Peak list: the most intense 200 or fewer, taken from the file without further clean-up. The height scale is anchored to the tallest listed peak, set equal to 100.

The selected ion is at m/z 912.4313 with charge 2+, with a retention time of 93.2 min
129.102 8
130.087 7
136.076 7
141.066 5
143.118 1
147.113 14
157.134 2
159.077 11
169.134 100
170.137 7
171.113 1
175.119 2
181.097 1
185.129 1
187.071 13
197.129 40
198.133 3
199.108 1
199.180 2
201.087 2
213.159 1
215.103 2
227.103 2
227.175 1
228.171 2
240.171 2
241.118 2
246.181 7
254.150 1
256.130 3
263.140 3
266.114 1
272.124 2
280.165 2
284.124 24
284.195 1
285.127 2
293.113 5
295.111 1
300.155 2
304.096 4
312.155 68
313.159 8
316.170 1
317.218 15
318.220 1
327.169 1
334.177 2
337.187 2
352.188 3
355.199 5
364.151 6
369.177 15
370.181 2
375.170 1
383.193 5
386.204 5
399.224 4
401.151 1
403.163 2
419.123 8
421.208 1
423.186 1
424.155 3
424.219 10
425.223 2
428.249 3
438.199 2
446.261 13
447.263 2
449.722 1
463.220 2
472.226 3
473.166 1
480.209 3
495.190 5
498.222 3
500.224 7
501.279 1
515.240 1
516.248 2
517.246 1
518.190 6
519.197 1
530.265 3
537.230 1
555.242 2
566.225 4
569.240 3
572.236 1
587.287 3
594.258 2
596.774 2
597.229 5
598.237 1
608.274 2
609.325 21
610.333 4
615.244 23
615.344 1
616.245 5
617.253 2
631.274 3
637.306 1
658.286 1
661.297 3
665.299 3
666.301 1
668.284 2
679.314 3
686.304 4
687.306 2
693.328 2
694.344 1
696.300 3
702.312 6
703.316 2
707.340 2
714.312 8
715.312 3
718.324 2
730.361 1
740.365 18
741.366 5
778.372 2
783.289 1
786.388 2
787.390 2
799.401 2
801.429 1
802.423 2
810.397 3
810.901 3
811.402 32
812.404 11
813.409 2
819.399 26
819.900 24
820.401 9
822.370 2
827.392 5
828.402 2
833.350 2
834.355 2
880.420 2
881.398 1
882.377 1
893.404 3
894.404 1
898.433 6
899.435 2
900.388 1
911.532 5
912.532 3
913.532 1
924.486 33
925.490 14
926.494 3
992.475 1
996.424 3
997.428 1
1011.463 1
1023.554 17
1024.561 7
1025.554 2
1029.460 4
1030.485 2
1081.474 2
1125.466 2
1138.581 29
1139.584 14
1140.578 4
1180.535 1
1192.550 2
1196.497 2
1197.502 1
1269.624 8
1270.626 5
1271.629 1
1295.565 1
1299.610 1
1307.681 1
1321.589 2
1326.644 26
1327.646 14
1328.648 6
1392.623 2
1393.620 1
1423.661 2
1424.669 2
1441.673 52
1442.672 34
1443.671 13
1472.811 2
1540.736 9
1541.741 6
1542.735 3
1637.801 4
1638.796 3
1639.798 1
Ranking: {"GEPVDGMDVLAMYEAVK": 0.99}
Formula: C79H126N18O27S2
Calculated mass: 1822.8481 Da
Mass error: -0.0 ppm
Explained intensity: 80%
From protein: Pyruvate dehydrogenase E1 component subunit alpha (pdhA, Q1D8Y8)
Measured neutral mass: 1822.848 Da
Order not shown by the fragments: G1-E2
Ions assigned: 129.102 [y1-H2O], 130.087 [y1-NH3], 136.076 [Imm-Y], 143.118 [int AV-CO], 147.113 [y1], 157.134 [int LA-CO], 159.077 [a2], 169.134 [int PV-CO], 170.137 [int PV-CO isotope], 171.113 [int AV], 185.129 [int LA], 187.071 [b2], 197.129 [int PV], 198.133 [int PV isotope], 199.108 [int EP-CO], 201.087 [int EA], 213.159 [int VL], 215.103 [int VD], 227.103 [int EP], 228.171 [y2-H2O], 246.181 [y2], 256.130 [a3], 266.114 [b3-H2O], 272.124 [int VDG], 284.124 [b3], 284.195 [int VLA], 285.127 [b3 isotope], 293.113 [int YE], 295.111 [int MY], 300.155 [int EAV], 304.096 [int DGM], 312.155 [int PVD], 313.159 [int PVD isotope], 316.170 [int LAM], 317.218 [y3], 318.220 [y3 isotope], 355.199 [a4], 364.151 [int YEA], 369.177 [int PVDG], 370.181 [int PVDG isotope], 383.193 [b4], 399.224 [int DVLA], 403.163 [int VDGM], 419.123 [int DGMD], 424.155 [int MYE], 428.249 [y4-H2O], 446.261 [y4], 447.263 [y4 isotope], 463.220 [int YEAV], 480.209 [b5-H2O], 495.190 [int AMYE], 498.222 [b5], 537.230 [b6-H2O], 555.242 [b6], 609.325 [y5], 610.333 [y5 isotope], 615.244 [int PVDGMD], 616.245 [int PVDGMD isotope], 617.253 [int PVDGMD 2nd isotope], 740.365 [y6], 741.366 [y6 isotope], 810.397 [y15-H2O++], 810.901 [y15-H2O++ isotope], 811.402 [y7], 812.404 [y7 isotope], 813.409 [y7 2nd isotope], 819.399 [y15++], 819.900 [y15++ isotope], 820.401 [y15++ 2nd isotope], 924.486 [y8], 925.490 [y8 isotope], 926.494 [y8 2nd isotope], 1023.554 [y9], 1024.561 [y9 isotope], 1138.581 [y10], 1139.584 [y10 isotope], 1140.578 [y10 2nd isotope], 1269.624 [y11], 1270.626 [y11 isotope], 1271.629 [y11 2nd isotope], 1326.644 [y12], 1327.646 [y12 isotope], 1328.648 [y12 2nd isotope], 1423.661 [y13-H2O], 1424.669 [y13-H2O isotope], 1441.673 [y13], 1442.672 [y13 isotope], 1443.671 [y13 2nd isotope], 1540.736 [y14], 1541.741 [y14 isotope], 1542.735 [y14 2nd isotope], 1637.801 [y15], 1638.796 [y15 isotope], 1639.798 [y15 2nd isotope]

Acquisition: The sample derives from Myxococcus xanthus DK 1622. Sample details: strain: DK1622 derivative. Digestion: trypsin. The mass spectrometer was Q Exactive.